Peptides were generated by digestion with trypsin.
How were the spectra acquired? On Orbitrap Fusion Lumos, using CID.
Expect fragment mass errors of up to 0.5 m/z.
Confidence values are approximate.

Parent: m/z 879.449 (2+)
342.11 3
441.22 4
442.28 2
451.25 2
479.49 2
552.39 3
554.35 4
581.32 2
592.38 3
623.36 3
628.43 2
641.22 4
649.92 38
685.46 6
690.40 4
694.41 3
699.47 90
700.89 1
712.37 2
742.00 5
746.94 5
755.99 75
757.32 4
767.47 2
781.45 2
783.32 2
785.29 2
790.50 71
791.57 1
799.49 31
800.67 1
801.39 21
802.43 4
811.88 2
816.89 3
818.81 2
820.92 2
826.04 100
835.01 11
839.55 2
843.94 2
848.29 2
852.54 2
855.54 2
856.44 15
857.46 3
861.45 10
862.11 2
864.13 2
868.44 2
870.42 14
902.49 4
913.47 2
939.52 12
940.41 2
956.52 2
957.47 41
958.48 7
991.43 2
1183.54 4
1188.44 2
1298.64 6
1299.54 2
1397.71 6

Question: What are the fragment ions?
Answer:
826.04 b13-H2O(2+)
699.47 b10(2+)
755.99 b11(2+)
790.50 b12-H2O(2+)
957.47 b6
649.92 b9(2+)
799.49 b12(2+)
801.39 y8
856.44 b5
870.42 prec-H2O(2+)
939.52 b6-H2O
835.01 b13(2+)
958.48 b6 isotope
1397.71 b10
757.32 b4
902.49 y9
1183.54 b8
802.43 y8 isotope
857.46 b5 isotope
628.43 b3
783.32 y8-H2O
940.41 b6-H2O isotope

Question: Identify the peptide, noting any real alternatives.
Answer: (+304.21)-HGEEVTPEDVLSAA
Confidence: secure, 99%

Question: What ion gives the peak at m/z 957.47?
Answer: You are looking at b6 at m/z 957.47, which corresponds to the first 6 residues (HGEEVT), charge 1+.

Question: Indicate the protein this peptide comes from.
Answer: Pyruvate carboxylase, mitochondrial (PC, P11498), residues 998 to 1011.

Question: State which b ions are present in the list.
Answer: b3, b4, b5, b6, b8, b9, b10, b11, b12 and b13.